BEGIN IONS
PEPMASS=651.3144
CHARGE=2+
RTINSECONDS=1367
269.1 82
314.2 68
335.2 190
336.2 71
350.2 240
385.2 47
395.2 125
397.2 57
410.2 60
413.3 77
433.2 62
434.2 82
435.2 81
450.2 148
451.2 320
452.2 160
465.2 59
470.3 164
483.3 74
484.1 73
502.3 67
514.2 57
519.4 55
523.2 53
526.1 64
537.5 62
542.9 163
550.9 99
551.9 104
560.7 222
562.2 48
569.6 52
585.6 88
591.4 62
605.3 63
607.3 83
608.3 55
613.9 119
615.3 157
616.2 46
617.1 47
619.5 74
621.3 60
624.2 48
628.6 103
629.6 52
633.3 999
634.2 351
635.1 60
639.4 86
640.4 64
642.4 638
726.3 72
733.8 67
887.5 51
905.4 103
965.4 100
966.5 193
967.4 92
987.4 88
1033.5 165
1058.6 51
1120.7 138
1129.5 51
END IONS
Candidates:
- ATAASSSSLEKSY: 99%
PTMs: none
Mass error: -0.3 ppm
Explained intensity: 26%
Bonds covered: 10 of 12
Observed mass: 1300.614 Da
Termini: one end was not made by the enzyme
Residues whose order the peaks leave open: A1-T2
Identified fragments:
mz,ion
269.1,y2
397.2,y3
451.2,y8++
526.1,y4
621.3,y5-H2O
639.4,y5
642.4,parent-H2O++
726.3,y6
887.5,b10-H2O
905.4,b10
987.4,y9
1033.5,b11
1058.6,y10
1120.7,b12
1129.5,y11

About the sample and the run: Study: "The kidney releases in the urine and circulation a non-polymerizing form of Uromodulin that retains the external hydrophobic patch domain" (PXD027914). The sample was sourced from Homo sapiens. Conditions of this sample: method: Orbitrap Fusion Lumos, chymotrypsin digest, CID. The protease used was chymotrypsin. Tandem mass spectra were obtained by CID. MS2 resolution: low (0.5 m/z tolerance).